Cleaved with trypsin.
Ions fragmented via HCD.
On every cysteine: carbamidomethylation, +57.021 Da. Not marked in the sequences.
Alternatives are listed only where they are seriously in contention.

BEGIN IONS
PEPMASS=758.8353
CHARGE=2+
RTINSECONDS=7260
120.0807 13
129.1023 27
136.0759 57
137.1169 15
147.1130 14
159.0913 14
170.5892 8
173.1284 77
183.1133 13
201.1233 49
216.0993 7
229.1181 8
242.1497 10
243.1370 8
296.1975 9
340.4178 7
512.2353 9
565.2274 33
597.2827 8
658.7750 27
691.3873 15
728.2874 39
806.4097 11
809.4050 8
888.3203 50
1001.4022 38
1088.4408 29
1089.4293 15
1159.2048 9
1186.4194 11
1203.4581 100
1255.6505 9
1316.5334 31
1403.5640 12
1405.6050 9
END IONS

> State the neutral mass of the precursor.
1515.656 Da, from (m/z − 1.00728) × 2.

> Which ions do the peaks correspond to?
m/z 147.1130: y1
m/z 565.2274: y5
m/z 728.2874: y6
m/z 888.3203: y7
m/z 1001.4022: y8
m/z 1088.4408: y9
m/z 1203.4581: y10
m/z 1316.5334: y11
m/z 658.7750: y11^2
m/z 1403.5640: y12
m/z 201.1233: b2
m/z 129.1023: y1-H2O
m/z 1186.4194: y10-NH3
m/z 183.1133: b2-H2O
m/z 296.1975: b3-H2O
m/z 173.1284: a2
m/z 229.1181: internal LN(+0.98)
m/z 136.0759: imm. Y

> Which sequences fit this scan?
{"ISLN(+0.98)SLCYGDMDK": 0.99}

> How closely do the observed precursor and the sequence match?
By calculation the m/z is 758.8365, which means an error of -1.6 ppm.

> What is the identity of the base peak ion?
At m/z 1203.4581: y10, corresponding to the last 10 residues (NSLCYGDMDK), charge 1+.